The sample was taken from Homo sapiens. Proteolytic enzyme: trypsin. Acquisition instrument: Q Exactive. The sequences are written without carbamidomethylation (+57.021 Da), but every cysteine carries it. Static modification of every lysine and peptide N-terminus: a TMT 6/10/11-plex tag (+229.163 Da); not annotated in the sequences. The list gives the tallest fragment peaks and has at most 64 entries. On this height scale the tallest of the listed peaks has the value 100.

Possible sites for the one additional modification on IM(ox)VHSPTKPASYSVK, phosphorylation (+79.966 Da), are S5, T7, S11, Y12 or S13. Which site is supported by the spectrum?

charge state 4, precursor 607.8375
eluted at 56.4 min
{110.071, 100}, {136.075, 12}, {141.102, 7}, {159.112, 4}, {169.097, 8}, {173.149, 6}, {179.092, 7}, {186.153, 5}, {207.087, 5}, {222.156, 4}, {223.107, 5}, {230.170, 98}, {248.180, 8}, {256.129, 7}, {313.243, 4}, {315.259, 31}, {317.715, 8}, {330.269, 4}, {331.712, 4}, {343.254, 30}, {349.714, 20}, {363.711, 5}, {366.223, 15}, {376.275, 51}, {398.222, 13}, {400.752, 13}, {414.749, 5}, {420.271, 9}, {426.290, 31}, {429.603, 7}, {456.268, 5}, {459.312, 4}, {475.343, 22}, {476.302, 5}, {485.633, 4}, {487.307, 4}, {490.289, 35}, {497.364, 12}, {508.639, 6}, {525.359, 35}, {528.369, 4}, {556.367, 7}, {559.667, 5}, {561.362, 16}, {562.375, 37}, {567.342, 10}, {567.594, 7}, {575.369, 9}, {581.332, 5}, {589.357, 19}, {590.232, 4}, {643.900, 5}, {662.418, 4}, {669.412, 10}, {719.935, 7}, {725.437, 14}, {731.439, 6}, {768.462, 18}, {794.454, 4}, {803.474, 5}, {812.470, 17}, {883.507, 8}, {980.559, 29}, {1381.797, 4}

The modification is located at S5, i.e. IM(ox)VHS(ph)PTKPASYSVK. What is seen for y9 2+ at 719.935 and y10 2+ at 768.462 fits S5 and does not fit T7. y10 2+ at 768.462, y5 at 812.470 and y7 at 980.559 will fit S5 but will not fit S11. Ion evidence (y4 at 725.437, y10 2+ at 768.462 and y7 at 980.559) fits S5, not Y12.

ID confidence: confident, 99%
Interpreted peaks:
mz,ion
110.071,imm. H
136.075,imm. Y
141.102,PA-CO internal
169.097,PA internal
230.170,whole tag
256.129,PAS internal
315.259,a1
343.254,b1
363.711,b4 2+
376.275,y1
398.222,b5-H3PO4 2+
426.290,b2-CH4SO
459.312,TK internal
475.343,y2
490.289,b2
525.359,b3-CH4SO
556.367,PTK internal
561.362,a3
562.375,y3
589.357,b3
662.418,b4-CH4SO
669.412,y8 2+
719.935,y9 2+
725.437,y4
768.462,y10 2+
794.454,y5-H2O
812.470,y5
883.507,y6
980.559,y7